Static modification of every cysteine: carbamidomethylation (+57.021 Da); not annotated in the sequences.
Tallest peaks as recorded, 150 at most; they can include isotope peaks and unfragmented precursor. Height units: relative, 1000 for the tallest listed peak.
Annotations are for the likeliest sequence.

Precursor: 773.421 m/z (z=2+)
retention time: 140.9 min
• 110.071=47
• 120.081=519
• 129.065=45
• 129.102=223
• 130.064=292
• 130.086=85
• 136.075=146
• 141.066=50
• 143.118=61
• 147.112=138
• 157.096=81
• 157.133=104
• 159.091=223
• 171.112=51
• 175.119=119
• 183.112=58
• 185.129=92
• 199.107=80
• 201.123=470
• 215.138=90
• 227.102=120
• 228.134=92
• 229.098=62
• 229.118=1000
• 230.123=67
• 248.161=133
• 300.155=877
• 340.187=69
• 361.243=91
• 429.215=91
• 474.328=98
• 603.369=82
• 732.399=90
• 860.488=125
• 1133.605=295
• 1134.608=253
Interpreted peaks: 129.102 = y1-H2O, 130.086 = y1-NH3, 147.112 = y1, 157.133 = internal-AI-CO, 159.091 = imm W, 185.129 = internal-AI, 201.123 = a2, 215.138 = internal-LT, 229.118 = b2, 230.123 = b2 isotope, 248.161 = y2, 300.155 = b3, 361.243 = y3, 429.215 = internal-WEL, 474.328 = y4, 603.369 = y5, 860.488 = y7, 1133.605 = y9, 1134.608 = y9 isotope
Sequence: VEAISWAWELLTK
Certainty: 99%
Modified residues: none
Molecular formula: C74H112N16O20
Bonds covered: 9 of 12
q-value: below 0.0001
Order not shown by the fragments: V1-E2, S5-W6, A7-W8

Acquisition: The analysed material came from Glycine max. Digestion was done with trypsin. Acquisition instrument: Q Exactive HF.